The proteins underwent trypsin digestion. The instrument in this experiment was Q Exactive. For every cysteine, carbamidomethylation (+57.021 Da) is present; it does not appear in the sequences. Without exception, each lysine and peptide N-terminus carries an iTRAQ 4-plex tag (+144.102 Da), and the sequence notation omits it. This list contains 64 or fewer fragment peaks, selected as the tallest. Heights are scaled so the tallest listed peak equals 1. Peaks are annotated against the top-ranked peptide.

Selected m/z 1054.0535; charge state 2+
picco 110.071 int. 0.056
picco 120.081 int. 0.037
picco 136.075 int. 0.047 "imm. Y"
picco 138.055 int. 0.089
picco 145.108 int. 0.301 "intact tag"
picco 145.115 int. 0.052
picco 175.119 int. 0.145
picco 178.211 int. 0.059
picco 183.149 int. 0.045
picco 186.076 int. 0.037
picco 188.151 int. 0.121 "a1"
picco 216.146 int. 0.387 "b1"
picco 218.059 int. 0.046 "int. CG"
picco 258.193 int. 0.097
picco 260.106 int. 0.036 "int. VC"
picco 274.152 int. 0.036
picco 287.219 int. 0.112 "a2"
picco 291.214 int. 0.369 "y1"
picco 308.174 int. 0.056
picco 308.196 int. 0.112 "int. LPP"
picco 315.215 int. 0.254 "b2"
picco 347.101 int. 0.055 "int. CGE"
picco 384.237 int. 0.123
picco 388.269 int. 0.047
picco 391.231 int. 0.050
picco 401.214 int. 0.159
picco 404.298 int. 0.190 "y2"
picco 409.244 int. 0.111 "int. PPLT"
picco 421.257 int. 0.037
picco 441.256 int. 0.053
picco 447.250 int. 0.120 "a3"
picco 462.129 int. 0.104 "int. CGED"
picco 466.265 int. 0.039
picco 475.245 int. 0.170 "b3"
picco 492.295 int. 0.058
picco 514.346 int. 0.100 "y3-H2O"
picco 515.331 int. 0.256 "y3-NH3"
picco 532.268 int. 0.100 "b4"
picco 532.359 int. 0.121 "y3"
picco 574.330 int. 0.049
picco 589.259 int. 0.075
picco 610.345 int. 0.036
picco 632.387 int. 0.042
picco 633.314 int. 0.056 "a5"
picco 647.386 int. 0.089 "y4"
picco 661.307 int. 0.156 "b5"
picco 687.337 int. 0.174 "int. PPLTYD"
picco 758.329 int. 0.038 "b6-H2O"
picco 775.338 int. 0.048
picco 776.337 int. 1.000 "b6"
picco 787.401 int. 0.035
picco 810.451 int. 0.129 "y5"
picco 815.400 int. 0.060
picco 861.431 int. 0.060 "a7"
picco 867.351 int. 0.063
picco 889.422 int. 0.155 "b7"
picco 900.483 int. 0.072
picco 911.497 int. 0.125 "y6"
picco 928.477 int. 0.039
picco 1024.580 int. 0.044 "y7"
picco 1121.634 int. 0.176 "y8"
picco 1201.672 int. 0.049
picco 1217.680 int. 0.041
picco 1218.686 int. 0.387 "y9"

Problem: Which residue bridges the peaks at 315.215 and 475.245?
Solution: Gap: 160.030 | Match: cysteine (C) with carbamidomethylation | Residue mass: 160.031

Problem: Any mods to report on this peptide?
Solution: No, nothing to report.

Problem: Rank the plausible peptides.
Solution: AVCGEDLPPLTYDQLK [confident, 99%]

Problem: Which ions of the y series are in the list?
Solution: y1, y2, y3, y4, y5, y6, y7, y8 and y9.